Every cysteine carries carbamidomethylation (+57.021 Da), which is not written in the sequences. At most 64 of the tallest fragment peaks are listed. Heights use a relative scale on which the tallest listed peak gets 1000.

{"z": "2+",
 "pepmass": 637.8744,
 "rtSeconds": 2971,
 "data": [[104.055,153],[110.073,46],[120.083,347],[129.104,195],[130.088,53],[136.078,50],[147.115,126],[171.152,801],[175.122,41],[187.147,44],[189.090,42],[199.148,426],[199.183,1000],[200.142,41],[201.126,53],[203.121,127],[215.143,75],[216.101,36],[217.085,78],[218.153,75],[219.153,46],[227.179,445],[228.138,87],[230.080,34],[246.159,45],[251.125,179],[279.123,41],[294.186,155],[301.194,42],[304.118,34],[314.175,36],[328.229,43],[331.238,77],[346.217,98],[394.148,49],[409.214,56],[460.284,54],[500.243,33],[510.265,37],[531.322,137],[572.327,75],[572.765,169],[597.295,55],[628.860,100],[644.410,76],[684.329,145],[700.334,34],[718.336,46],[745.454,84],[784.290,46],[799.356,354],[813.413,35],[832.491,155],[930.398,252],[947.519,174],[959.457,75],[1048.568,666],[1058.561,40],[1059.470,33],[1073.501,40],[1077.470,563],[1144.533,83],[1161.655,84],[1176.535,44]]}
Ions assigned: 147.115 = y1 +K; 218.153 = y2 +A; 331.238 = y3 +I; 460.284 = y4 +E; 531.322 = y5 +A; 644.410 = y6 +I; 745.454 = y7 +T; 832.491 = y8 +S; 947.519 = y9 +D; 1048.568 = y10 +T; 1161.655 = y11 +L; 227.179 = b2 +IL; 328.229 = b3 +T; 129.104 = y1-18; 130.088 = y1-17; 200.142 = y2-18; 201.126 = y2-17; 572.327 = y11-18^2; 199.183 = a2; 304.118 = int. TDS; 314.175 = int. IAE
Ranking:
1) ILTDSTIAEIAK | almost certain
Precursor error: +16.7 ppm
Bonds covered: 11 of 11
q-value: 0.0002
Observed mass: 1273.734 Da
Order taken from the database: none
Likely co-fragmented peptide: VVFMDSSTDFK (2+, m/z 638.31): 199.148 = b2; 294.186 = y2; 346.217 = b3; 409.214 = y3; 510.265 = y4; 597.295 = y5; 684.329 = y6; 799.356 = y7; 930.398 = y8; 1077.470 = y9; 1176.535 = y10

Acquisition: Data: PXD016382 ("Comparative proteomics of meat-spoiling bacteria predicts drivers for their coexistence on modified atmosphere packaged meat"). Sample conditions: material: bacterial cells; medium: meat simulation medium; time: exponential growth phase. Proteolysis was carried out with trypsin. The spectra come from Q Exactive HF-X, and fragmentation was by HCD.